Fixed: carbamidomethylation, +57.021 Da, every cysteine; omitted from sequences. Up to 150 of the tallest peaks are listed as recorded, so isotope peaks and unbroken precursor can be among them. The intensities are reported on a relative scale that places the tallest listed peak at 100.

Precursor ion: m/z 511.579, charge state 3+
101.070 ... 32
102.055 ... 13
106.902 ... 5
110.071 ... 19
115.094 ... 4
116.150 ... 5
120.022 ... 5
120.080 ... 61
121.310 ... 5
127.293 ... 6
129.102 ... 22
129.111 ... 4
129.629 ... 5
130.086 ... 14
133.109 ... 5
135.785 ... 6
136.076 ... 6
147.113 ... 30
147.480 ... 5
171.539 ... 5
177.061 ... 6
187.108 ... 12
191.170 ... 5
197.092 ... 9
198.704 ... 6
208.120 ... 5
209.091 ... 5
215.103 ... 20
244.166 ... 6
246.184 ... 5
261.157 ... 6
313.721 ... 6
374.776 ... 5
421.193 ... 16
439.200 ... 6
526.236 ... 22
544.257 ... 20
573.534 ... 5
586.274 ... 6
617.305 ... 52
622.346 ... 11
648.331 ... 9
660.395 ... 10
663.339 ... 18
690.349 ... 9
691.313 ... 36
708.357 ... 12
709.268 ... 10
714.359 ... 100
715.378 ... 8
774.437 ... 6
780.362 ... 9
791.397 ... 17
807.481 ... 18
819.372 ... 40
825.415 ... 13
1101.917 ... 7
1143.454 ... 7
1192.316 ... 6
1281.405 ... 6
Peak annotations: 147.11 y1 | 261.16 y2 | 421.19 y3 | 617.31 y5 | 714.36 y6 | 544.26 b5 | 691.31 b6 | 819.37 b7 | 129.10 y1-H2O | 130.09 y1-NH3 | 439.20 b4-H2O | 526.24 b5-H2O | 102.06 a1 | 101.07 immonium Q | 120.08 immonium F
Sequence: ENRGSFQPPVCNK
Match probability: 99%
Calculated mass: 1531.7202 Da; Matched intensity: 56%; Bond coverage: 7 of 12; Measured neutral mass: 1531.715 Da

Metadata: Derived from Homo sapiens. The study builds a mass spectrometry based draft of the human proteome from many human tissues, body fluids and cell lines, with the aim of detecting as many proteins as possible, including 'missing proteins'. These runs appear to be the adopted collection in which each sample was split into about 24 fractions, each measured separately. The digesting enzyme was trypsin. Fragmented by HCD.